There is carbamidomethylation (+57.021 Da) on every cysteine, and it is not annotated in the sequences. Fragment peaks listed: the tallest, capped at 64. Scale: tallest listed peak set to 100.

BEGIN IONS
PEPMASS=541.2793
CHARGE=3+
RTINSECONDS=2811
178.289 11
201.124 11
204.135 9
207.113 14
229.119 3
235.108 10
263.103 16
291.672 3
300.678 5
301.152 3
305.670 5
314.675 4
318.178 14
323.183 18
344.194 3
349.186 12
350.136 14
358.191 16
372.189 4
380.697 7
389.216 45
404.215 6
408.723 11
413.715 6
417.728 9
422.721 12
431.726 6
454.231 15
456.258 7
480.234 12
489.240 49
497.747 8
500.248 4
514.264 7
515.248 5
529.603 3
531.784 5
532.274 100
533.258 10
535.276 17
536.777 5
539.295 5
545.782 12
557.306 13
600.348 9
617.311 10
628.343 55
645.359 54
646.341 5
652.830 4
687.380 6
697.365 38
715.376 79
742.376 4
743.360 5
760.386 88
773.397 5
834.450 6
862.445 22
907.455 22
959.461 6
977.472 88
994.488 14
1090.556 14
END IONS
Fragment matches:
  201.12 int(DI-CO)
  204.14 y2
  207.11 int(SF-CO)
  229.12 int(DI)
  235.11 int(SF)
  263.10 int(FD)
  301.15 y3-NH3
  305.67 b6-H2O^2+
  314.68 b6^2+
  318.18 y3
  323.18 y6^2+
  349.19 b7-H2O^2+
  350.14 int(SFD)
  358.19 b7^2+
  372.19 y4-NH3
  380.70 y7^2+
  389.22 y4
  422.72 b8-H2O^2+
  431.73 b8^2+
  454.23 y8^2+
  456.26 b4
  480.23 b9-H2O^2+
  489.24 b9^2+
  497.75 y9^2+
  514.26 y5-H2O
  515.25 y5-NH3
  532.27 y5
  535.28 parent-H2O^3+
  536.78 b10-H2O^2+
  539.30 b5-H2O
  545.78 b10^2+
  557.31 b5
  600.35 a6
  617.31 b11^2+
  628.34 b6
  645.36 y6
  652.83 b12^2+
  687.38 a7
  697.37 b7-H2O
  715.38 b7
  742.38 y7-H2O
  743.36 y7-NH3
  760.39 y7
  834.45 a8
  862.45 b8
  907.46 y8
  959.46 b9-H2O
  977.47 b9
  994.49 y9
  1090.56 b10
Shortlist:
1) LRGETASFDIE(+14.02)ANGK (probable, 90%)
Formula: C69H112N20O25
Calculated monoisotopic mass: 1620.8107 Da
Intensity explained: 92%
Backbone bonds with an ion: 10 of 14
From protein: DNA-directed RNA polymerase subunit beta (rpoB, P0A8V4)
Protein positions: 246-260
Neutral mass: 1620.816 Da
Residues the ladder does not order: L1-E4, G14-K15

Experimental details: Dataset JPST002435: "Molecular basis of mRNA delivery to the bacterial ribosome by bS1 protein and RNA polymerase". Sample origin: Escherichia coli. Experimental condition: fraction: peptide SEC fraction 10. Proteins were digested with trypsin. Instrument = Orbitrap Fusion Lumos; fragmentation = HCD.